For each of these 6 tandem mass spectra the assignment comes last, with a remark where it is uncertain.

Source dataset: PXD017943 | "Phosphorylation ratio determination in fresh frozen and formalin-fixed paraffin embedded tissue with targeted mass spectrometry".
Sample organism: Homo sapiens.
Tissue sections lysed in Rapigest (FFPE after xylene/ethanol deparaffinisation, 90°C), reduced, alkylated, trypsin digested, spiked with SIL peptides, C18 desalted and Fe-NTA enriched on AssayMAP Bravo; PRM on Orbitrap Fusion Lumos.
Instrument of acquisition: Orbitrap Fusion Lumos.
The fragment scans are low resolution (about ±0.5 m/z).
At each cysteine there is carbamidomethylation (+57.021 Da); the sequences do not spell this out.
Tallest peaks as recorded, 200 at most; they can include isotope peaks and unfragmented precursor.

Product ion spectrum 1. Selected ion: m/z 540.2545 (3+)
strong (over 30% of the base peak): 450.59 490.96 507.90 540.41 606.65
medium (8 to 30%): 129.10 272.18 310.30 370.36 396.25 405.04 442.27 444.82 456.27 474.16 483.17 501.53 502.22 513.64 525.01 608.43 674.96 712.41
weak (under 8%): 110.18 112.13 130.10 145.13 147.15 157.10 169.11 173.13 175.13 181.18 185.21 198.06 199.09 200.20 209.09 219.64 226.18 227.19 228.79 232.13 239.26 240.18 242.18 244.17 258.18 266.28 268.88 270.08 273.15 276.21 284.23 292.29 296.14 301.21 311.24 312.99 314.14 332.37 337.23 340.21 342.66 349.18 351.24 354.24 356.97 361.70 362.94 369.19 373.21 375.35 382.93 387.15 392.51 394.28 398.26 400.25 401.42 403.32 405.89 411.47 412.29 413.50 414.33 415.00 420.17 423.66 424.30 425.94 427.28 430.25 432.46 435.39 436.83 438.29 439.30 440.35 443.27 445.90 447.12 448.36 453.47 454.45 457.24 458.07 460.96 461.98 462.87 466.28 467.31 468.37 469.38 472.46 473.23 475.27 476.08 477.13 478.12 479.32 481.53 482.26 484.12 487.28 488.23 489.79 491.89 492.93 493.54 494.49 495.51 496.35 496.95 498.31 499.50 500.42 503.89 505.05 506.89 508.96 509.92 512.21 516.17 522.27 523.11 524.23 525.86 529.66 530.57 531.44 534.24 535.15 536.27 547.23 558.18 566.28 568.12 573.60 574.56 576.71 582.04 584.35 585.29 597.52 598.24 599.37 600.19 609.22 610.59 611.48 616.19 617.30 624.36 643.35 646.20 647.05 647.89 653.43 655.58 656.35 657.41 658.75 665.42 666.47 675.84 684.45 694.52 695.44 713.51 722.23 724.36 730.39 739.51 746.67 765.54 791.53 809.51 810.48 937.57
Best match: TAHYGS(ph)LPQKSHGR
Conf.: 0.98
Source protein: Myelin basic protein (MBP, P02686)
Peak identities:
  175.13 y1
  369.19 y3
  456.27 y4
  584.35 y5
  712.41 y6
  483.17 y12+++
  173.13 b2
  310.30 b3
  396.25 y7-H2O++
  525.01 y10-H3PO4++
  606.65 y11-H3PO4++
  674.96 y12-H3PO4++
  450.59 y12-H3PO4+++
  474.16 y13-H3PO4+++
  502.22 a5
  507.90 p-H3PO4+++
  110.18 imm H
  457.24 y4 isotope
  585.29 y5 isotope
  713.51 y6 isotope

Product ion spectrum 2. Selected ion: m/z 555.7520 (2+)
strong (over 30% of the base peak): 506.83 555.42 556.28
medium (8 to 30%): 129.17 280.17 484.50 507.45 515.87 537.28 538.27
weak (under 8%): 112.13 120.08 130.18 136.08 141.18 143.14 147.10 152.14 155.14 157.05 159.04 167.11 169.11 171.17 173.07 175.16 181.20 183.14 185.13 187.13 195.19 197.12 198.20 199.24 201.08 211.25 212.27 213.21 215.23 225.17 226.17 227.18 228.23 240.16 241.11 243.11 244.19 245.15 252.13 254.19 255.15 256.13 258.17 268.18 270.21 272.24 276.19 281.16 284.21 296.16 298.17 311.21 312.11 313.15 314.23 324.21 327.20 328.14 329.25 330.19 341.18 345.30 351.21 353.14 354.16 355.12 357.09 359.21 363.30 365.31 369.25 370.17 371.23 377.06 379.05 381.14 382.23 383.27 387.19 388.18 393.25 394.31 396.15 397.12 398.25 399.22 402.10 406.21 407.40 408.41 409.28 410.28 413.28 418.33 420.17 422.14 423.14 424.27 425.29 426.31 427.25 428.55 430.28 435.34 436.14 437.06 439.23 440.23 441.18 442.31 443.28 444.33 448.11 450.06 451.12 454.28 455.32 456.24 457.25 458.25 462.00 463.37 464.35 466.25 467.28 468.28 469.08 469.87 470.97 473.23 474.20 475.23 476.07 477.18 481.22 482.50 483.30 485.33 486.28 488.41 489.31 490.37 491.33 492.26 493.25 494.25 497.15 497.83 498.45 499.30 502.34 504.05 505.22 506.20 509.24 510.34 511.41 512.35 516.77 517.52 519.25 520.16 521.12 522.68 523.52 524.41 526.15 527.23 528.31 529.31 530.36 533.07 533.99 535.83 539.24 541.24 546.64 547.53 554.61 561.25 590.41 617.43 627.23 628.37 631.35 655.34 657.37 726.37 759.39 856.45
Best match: EQVPGFT(ph)PR
Conf.: 0.90
Source protein: C-1-tetrahydrofolate synthase, cytoplasmic (MTHFD1, P11586)
Peak identities:
  175.16 y1
  272.24 y2
  427.25 y7++
  258.17 b2
  454.28 b4
  511.41 b5
  254.19 y2-H2O
  355.12 y3-H3PO4
  240.16 b2-H2O
  493.25 b5-H2O
  506.83 p-H3PO4++
  546.64 p-H2O++
  120.08 imm F

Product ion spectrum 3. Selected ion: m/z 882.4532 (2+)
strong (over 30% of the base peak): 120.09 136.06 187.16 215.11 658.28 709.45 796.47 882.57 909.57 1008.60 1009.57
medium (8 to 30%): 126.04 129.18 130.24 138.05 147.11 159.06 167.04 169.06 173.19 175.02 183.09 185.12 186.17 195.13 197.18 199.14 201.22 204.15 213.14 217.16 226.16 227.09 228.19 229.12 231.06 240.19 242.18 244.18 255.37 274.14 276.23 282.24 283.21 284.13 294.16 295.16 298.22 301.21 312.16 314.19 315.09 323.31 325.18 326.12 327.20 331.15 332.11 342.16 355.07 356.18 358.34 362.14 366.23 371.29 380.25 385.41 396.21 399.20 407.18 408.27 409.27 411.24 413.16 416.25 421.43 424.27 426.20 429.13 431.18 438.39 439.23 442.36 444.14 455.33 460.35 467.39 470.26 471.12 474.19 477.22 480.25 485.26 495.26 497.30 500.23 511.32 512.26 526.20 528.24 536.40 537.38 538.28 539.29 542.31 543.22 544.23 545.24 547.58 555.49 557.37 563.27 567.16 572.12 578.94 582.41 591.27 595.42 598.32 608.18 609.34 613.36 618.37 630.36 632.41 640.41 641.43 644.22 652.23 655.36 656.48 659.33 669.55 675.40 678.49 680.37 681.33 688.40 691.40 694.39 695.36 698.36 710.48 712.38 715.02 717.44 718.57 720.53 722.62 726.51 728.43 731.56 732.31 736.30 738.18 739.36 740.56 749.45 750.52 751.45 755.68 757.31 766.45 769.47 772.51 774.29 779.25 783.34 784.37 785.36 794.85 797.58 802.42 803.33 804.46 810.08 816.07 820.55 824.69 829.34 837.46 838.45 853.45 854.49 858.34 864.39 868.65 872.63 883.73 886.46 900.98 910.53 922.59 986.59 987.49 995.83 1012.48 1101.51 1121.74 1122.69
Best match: TLFS(ph)NIVLSGGSTLFK
Conf.: 0.95
Source protein: Alpha-centractin (ACTR1A, P61163)
Peak identities:
  147.11 y1
  294.16 y2
  595.42 y5
  709.45 y7
  796.47 y8
  909.57 y9
  1008.60 y10
  1121.74 y11
  215.11 b2
  129.18 y1-H2O
  276.23 y2-H2O
  197.18 b2-H2O
  658.28 b6-H3PO4
  739.36 b6-NH3
  837.46 b7-H2O
  838.45 b7-NH3
  187.16 a2
  120.09 imm F
  659.33 b6-H3PO4 isotope
  710.48 y7 isotope
  797.58 y8 isotope
  910.53 y9 isotope
  1009.57 y10 isotope
  1122.69 y11 isotope

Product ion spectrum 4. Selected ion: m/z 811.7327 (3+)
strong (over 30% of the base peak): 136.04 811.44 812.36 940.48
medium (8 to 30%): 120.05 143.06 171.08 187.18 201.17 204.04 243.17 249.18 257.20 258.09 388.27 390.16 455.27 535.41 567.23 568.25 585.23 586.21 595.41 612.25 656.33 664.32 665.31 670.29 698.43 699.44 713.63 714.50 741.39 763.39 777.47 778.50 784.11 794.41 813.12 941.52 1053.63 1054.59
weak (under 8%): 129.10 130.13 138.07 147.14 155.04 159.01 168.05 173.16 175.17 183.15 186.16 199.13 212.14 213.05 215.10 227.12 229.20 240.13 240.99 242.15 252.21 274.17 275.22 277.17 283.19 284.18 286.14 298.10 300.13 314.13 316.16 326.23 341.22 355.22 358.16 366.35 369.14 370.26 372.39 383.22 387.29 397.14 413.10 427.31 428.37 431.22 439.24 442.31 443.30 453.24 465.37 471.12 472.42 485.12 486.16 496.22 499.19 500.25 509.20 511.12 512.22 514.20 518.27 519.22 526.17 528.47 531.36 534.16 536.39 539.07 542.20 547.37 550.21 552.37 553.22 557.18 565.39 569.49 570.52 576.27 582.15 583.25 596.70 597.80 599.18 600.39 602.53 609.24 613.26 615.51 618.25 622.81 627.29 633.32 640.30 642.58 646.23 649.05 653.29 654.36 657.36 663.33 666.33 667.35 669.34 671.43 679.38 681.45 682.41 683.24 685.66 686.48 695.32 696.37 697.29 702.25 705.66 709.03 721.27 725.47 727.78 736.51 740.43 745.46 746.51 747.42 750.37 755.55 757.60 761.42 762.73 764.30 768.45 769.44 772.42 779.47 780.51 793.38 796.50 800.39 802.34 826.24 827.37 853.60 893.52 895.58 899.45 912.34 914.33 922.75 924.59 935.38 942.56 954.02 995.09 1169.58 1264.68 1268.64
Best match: AVVGEEALTS(ph)DDLLYLEFLQK
Conf.: 0.55
Not ruled out: AVVGEEALT(ph)SDDLLYLEFLQK [0.45]
Source protein: V-type proton ATPase subunit B, brain isoform (ATP6V1B2, P21281)
Peak identities (top candidate):
  147.14 y1
  275.22 y2
  388.27 y3
  535.41 y4
  664.32 y5
  777.47 y6
  940.48 y7
  1053.63 y8
  171.08 b2
  585.23 b6
  656.33 b7
  769.44 b8
  519.22 b10++
  747.42 b14++
  257.20 y2-H2O
  370.26 y3-H2O
  784.11 y13-H3PO4++
  567.23 b6-H2O
  698.43 b14-H3PO4++
  143.06 a2
  242.15 a3
  120.05 imm F
  136.04 imm Y
  536.39 y4 isotope
  657.36 b7 isotope
  778.50 y6 isotope
  941.52 y7 isotope

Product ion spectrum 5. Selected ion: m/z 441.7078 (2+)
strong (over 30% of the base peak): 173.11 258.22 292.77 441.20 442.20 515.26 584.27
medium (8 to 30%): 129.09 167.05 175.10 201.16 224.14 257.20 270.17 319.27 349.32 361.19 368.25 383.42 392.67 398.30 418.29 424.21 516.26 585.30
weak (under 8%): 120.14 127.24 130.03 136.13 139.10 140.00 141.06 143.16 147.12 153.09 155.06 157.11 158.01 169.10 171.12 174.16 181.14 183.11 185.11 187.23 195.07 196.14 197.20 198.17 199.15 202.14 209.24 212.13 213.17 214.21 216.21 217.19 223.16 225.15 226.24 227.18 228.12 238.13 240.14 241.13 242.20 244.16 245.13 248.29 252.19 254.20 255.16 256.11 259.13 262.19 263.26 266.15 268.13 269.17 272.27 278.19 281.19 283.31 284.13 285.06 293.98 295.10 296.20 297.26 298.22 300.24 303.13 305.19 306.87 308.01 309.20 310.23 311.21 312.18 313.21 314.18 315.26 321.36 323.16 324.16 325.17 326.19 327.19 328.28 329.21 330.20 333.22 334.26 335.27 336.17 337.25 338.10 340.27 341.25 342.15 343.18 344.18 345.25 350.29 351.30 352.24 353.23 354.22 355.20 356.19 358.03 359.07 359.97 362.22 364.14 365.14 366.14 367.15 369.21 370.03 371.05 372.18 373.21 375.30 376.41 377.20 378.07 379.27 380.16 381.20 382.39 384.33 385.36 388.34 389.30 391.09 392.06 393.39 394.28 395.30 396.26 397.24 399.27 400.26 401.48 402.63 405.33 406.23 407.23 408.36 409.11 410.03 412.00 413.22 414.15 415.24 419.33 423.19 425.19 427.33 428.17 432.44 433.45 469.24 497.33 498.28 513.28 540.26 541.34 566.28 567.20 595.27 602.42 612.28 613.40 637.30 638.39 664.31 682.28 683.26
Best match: SLS(ph)PGVSR
Conf.: 0.99
Source protein: Apoptotic chromatin condensation inducer in the nucleus (ACIN1, Q9UKV3)
Peak identities:
  175.10 y1
  262.19 y2
  361.19 y3
  418.29 y4
  515.26 y5
  258.22 y5++
  682.28 y6
  398.30 y7++
  201.16 b2
  368.25 b3
  344.18 y3-NH3
  400.26 y4-H2O
  584.27 y6-H3PO4
  292.77 y6-H3PO4++
  183.11 b2-H2O
  270.17 b3-H3PO4
  367.15 b4-H3PO4
  424.21 b5-H3PO4
  173.11 a2
  362.22 y3 isotope
  369.21 b3 isotope
  419.33 y4 isotope
  425.19 b5-H3PO4 isotope
  516.26 y5 isotope
  585.30 y6-H3PO4 isotope
  683.26 y6 isotope

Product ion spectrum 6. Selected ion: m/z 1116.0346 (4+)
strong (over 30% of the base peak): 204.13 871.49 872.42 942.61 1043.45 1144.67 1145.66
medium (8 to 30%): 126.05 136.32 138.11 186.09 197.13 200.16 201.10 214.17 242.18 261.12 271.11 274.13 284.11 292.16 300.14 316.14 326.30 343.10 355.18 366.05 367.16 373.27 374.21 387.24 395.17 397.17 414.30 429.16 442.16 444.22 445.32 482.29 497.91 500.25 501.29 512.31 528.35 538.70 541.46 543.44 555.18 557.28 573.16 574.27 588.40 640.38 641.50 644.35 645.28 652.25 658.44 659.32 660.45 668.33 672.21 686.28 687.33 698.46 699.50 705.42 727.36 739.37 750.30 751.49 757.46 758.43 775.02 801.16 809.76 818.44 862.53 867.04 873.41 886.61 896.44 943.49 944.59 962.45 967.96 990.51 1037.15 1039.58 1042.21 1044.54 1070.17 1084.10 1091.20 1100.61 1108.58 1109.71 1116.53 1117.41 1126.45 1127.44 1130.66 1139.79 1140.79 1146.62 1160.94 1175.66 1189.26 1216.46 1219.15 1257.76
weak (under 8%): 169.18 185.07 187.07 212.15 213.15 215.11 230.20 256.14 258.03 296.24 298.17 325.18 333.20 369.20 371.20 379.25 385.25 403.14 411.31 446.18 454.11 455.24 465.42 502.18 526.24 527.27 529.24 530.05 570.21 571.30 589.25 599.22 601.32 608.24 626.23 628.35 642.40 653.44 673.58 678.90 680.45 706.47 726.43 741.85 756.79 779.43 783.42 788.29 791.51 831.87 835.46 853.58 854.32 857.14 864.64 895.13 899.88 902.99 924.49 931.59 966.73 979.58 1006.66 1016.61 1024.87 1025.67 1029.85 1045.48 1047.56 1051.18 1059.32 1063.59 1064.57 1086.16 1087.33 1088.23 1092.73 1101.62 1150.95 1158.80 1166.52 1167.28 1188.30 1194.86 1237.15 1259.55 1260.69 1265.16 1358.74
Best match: unknown